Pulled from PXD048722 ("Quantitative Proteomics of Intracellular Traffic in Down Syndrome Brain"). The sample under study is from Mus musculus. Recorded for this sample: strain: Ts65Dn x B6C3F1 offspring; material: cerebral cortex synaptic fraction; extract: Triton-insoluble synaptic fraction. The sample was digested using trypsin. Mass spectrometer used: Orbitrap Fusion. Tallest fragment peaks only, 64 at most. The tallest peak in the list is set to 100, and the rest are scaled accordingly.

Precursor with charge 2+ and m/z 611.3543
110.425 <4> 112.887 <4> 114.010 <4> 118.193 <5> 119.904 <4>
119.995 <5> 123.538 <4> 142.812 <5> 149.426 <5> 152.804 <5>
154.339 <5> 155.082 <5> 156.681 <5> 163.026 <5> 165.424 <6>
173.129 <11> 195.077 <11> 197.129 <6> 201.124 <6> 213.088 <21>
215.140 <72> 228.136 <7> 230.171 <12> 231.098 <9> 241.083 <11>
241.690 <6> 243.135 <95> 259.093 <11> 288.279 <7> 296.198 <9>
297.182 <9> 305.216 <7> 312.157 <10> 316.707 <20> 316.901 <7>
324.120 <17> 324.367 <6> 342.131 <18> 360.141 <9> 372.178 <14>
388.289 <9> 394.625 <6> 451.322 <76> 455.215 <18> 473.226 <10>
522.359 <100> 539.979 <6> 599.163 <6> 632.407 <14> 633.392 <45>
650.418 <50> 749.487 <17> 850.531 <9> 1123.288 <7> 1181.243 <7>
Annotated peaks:
* 173.129 = int TV-CO
* 201.124 = int TV
* 213.088 = int ET-H2O
* 215.140 = a2
* 228.136 = int VQ
* 231.098 = int ET
* 241.083 = int EE-H2O
* 243.135 = b2
* 259.093 = int EE
* 305.216 = whole tag
* 342.131 = int EET-H2O
* 360.141 = int EET
* 372.178 = b3
* 451.322 = y1
* 455.215 = b4-H2O
* 473.226 = b4
* 522.359 = y2
* 632.407 = y3-H2O
* 633.392 = y3-NH3
* 650.418 = y3
* 749.487 = y4
* 850.531 = y5
Proposed peptides: {"LEETVQAK[TMTpro]": 0.99}
Elemental formula: C47[13C]7H93N11[15N]2O18; Monoisotopic mass: 1220.6937 Da; Precursor mass error: +0.3 ppm; From protein: Coronin-1A (Coro1a, O89053); Position in protein: 454-461; Stretches of unproven order: L1-E2